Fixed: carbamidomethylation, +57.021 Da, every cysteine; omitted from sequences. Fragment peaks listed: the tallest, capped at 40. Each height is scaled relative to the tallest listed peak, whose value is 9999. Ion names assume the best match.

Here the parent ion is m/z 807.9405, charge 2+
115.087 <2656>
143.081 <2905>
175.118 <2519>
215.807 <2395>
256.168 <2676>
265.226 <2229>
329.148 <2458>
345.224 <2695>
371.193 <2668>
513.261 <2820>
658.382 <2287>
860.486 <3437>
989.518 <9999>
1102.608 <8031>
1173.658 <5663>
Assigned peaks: 175.12 [y1+ +R] | 345.22 [y3+ +GL] | 658.38 [y6+ +LAE] | 860.49 [y8+ +TT] | 989.52 [y9+ +E] | 1102.61 [y10+ +L] | 1173.66 [y11+ +A] | 143.08 [b2+ +AA] | 256.17 [b3+ +L] | 371.19 [b4+ +D] | 513.26 [b6+ +AA] | 115.09 [a2+]
Putative peptide: AALDAALETTLAEGLR 99%
Chemical formula: C69H119N19O25 | Explained intensity: 87% | Bond coverage: 10 of 15 | From protein: Probable enoyl-CoA hydratase echA8 (NS220_10990, A0A147EWR1)

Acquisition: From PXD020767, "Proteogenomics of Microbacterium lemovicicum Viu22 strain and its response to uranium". Sample source (organism): Microbacterium sp. LEw-1055. Digestion protease: trypsin. Tandem mass spectra were obtained on Q Exactive HF.